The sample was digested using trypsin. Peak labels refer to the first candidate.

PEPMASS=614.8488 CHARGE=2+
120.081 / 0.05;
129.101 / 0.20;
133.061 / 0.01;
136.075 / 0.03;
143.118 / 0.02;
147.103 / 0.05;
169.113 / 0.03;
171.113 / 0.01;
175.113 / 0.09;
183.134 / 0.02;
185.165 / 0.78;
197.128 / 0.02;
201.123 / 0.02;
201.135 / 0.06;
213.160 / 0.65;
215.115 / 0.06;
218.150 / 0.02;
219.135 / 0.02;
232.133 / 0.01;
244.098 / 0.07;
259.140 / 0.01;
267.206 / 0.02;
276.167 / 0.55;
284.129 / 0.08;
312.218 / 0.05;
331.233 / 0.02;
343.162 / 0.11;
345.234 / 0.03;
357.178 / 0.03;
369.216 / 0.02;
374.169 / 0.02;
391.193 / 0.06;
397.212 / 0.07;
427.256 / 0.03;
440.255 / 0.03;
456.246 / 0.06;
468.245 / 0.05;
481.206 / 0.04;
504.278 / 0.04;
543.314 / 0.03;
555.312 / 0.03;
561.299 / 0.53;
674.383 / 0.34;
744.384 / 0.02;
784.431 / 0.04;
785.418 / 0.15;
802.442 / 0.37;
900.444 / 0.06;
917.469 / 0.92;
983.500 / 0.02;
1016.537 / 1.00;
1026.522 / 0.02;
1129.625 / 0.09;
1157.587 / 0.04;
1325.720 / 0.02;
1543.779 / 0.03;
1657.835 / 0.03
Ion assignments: 276.167 is y2 +TR | 391.193 is y3 +D | 504.278 is y4 +L | 561.299 is y5 +G | 674.383 is y6 +L | 802.442 is y7 +Q | 917.469 is y8 +D | 1016.537 is y9 +V | 1129.625 is y10 +L | 213.160 is b2 +VL | 427.256 is b4 +VD | 555.312 is b5 +Q | 259.140 is y2-NH3 | 374.169 is y3-NH3 | 784.431 is y7-H2O | 785.418 is y7-NH3 | 900.444 is y8-NH3 | 185.165 is a2 | 143.118 is internal LG-CO | 171.113 is internal LG | 343.162 is internal VDQ | 357.178 is internal DQL | 456.246 is internal LVDQ
Peptide matches:
- VLVDQLGLDTR [0.99]
Molecular formula: C53H93N15O18; Precursor mass error: +0.6 ppm; Order not fixed by the main ion series: T10-R11